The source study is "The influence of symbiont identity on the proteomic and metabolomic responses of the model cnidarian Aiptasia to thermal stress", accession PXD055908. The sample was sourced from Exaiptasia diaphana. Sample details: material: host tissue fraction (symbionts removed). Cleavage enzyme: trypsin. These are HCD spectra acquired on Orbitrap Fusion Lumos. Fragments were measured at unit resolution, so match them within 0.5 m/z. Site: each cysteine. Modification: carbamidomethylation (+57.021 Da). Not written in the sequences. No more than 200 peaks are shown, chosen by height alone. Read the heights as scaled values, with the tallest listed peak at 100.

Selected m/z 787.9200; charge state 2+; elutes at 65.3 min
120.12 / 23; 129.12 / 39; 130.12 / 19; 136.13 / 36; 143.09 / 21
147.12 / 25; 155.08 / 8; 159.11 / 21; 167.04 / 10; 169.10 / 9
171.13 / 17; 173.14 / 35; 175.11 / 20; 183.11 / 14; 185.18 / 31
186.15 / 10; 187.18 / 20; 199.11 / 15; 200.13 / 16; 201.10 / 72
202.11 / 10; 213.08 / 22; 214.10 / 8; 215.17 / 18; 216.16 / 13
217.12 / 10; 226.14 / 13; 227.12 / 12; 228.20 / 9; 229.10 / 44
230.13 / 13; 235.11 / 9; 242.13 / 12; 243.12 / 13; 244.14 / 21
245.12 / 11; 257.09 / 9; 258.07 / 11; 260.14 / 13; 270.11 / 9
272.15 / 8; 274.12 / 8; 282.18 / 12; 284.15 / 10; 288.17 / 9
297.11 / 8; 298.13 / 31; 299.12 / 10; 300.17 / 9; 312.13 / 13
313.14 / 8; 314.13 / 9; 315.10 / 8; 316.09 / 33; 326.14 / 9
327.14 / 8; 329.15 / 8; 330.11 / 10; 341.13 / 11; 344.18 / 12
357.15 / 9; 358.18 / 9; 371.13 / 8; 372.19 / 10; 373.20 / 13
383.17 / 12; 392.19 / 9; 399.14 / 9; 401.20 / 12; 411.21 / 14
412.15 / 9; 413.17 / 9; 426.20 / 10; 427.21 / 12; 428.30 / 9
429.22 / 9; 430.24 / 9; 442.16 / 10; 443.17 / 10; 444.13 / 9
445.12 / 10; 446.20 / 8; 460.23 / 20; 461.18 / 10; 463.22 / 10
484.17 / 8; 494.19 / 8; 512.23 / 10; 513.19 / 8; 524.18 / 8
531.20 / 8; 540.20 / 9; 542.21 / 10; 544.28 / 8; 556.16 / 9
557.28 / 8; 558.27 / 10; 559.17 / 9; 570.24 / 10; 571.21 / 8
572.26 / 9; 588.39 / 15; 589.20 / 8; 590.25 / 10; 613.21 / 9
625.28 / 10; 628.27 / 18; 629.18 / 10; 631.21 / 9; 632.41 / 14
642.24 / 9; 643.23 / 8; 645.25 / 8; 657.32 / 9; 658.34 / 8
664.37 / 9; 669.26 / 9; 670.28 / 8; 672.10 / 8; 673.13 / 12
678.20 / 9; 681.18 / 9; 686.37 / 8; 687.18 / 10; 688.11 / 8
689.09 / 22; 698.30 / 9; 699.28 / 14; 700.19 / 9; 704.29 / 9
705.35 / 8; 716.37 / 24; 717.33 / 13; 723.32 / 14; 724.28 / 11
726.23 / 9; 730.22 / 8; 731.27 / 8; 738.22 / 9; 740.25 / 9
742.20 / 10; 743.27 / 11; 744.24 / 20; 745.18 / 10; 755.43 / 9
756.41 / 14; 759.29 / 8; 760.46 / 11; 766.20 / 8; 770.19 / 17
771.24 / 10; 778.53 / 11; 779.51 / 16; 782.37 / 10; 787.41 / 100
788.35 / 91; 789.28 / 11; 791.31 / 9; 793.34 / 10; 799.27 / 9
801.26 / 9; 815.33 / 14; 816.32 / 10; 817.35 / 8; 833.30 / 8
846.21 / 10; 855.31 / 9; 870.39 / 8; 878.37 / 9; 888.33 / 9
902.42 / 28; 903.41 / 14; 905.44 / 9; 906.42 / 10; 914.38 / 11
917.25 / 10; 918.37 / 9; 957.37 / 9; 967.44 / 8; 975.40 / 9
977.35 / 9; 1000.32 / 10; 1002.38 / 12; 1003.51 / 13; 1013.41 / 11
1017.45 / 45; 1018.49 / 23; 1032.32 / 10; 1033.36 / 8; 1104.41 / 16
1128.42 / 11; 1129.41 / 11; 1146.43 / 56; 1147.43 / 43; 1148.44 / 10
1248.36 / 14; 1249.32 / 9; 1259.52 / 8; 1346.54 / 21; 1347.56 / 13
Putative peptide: VESIEDSVQQSLIK
Estimated probability: 99%
Precursor error: +3.5 ppm; Explained intensity: 25%; Bond coverage: 12 of 13; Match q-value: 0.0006; Observed mass: 1573.825 Da
Explained peaks:
y1-H2O	129.12
y1	147.12
a2	201.10
b2	229.10
y2-H2O	242.13
y2-NH3	243.12
y2	260.14
a3	288.17
b3-H2O	298.13
b3	316.09
y3	373.20
a4	401.20
b4	429.22
y4	460.23
b5-H2O	540.20
b5	558.27
y5	588.39
a6	645.25
b6	673.13
y6	716.37
y6 iso1	717.33
b7-H2O	742.20
y7	815.33
y8	902.42
y8 iso1	903.41
y9	1017.45
y9 iso1	1018.49
y10	1146.43
y10 iso1	1147.43
y11	1259.52